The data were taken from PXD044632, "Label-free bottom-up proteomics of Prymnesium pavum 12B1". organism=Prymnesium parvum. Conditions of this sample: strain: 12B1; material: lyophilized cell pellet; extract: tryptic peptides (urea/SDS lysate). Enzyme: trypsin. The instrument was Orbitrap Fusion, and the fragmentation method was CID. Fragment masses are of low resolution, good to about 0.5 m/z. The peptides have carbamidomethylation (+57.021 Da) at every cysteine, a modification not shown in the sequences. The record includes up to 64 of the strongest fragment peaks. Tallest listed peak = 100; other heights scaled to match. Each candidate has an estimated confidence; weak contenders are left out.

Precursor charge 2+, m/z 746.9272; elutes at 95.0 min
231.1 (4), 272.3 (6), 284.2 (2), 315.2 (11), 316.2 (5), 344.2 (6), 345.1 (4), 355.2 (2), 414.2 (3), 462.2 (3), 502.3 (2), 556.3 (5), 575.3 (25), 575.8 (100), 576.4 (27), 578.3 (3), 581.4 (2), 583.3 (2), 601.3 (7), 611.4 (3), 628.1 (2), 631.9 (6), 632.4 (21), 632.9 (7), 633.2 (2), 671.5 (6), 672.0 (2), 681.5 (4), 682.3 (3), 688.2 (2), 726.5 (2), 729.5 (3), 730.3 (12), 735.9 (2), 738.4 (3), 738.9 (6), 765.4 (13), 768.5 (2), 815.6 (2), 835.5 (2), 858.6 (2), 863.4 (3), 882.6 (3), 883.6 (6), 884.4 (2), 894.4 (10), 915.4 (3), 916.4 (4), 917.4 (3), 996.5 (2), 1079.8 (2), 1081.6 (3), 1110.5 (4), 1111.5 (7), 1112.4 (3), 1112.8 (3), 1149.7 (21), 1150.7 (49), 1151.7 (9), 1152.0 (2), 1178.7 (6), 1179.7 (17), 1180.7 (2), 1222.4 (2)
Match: MVIPGLNSPGLVPAK
Confidence: very high
Calculated monoisotopic mass: 1491.8483 Da
Matched intensity: 29%
Bond coverage: 6 of 14
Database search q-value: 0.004
Species: Prymnesium parvum
Annotation:
ion	m/z
b2	231.1
y3	315.2
b3	344.2
y4	414.2
y12++	575.3
a6	583.3
b6	611.4
y13++	631.9
y8	768.5
y9	882.6
y12	1149.7
a12	1150.7
b12	1178.7